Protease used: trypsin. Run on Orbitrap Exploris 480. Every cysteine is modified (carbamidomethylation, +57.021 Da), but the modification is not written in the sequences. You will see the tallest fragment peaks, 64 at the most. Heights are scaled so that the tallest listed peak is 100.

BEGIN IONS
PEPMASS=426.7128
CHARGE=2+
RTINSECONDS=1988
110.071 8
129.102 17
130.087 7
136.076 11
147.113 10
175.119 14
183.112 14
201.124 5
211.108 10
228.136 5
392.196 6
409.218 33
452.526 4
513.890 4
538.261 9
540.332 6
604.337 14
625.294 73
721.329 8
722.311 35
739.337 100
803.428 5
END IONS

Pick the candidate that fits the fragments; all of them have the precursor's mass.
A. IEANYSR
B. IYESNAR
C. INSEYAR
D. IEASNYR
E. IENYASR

C: INSEYAR. b and y ions with a match: 2 for A, 2 for B, 6 for C, 2 for D and 2 for E.

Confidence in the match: firm, 99%
Assigned peaks:
mz,ion
175.119,y1
409.218,y3
538.261,y4
625.294,y5
739.337,y6
228.136,b2
392.196,y3-NH3
721.329,y6-H2O
722.311,y6-NH3
211.108,b2-NH3
136.076,immonium Y